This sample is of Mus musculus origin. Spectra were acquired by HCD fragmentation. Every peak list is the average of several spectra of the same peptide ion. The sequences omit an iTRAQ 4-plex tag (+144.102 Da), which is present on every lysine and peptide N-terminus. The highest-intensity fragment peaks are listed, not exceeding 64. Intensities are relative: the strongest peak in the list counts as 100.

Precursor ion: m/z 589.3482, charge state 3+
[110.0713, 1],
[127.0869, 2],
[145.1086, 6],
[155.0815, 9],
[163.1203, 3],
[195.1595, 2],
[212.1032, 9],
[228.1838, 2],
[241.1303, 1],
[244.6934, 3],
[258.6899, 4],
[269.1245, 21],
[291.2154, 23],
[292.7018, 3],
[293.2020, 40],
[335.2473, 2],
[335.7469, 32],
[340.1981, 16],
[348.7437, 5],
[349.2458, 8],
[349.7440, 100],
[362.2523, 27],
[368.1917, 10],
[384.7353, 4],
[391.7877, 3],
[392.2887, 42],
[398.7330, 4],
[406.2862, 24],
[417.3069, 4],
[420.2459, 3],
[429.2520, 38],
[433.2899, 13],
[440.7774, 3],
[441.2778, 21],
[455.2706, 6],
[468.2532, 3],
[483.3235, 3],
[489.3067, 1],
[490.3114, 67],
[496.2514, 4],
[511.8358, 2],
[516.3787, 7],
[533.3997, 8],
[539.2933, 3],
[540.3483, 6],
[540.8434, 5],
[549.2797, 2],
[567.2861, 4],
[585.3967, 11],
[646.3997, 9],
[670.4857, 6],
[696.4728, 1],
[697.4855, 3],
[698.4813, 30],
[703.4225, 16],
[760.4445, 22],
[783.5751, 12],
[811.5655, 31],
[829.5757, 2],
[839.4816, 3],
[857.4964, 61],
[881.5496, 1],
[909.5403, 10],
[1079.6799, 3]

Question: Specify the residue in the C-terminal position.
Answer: Residue: lysine (K).

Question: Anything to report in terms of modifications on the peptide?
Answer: Yes. To report: phosphorylation on S3.

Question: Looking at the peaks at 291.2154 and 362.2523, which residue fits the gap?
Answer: The separation is 71.0369, consistent with alanine (A) at residue mass 71.0371.

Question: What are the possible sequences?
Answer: KVS[+79.9663]LLPGGGVGAAK
Certainty: 0.99

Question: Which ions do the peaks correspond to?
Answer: int(PG-28) at 127.0869; whole tag at 145.1086; int(PG) at 155.0815; int(PGG) at 212.1032; b2^2+ at 258.6899; int(PGGG) at 269.1245; y1 at 291.2154; b3-98^2+ at 293.2020; b4-98^2+ at 349.7440; y2 at 362.2523; int(PGGGV) at 368.1917; b4^2+ at 398.7330; b5-98^2+ at 406.2862; b1 at 417.3069; y9^2+ at 429.2520; y3 at 433.2899; b5^2+ at 455.2706; b7-98^2+ at 483.3235; y4 at 490.3114; b8-98^2+ at 511.8358; b2 at 516.3787; b9-98^2+ at 540.3483; b9-98^2+ M+1 at 540.8434; b3-98 at 585.3967; y6 at 646.3997; b4-98 at 698.4813; y7 at 703.4225; y8 at 760.4445; b5-98 at 811.5655; y9 at 857.4964; a5 at 881.5496; b5 at 909.5403; b9-98 at 1079.6799

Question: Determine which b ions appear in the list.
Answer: b1, b2, b4 and b5.

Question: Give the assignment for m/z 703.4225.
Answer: Peak at m/z 703.4225, assigned y7: the last 7 residues (GGVGAAK), charge 1+.

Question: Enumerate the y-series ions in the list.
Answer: y1, y2, y3, y4, y6, y7, y8 and y9.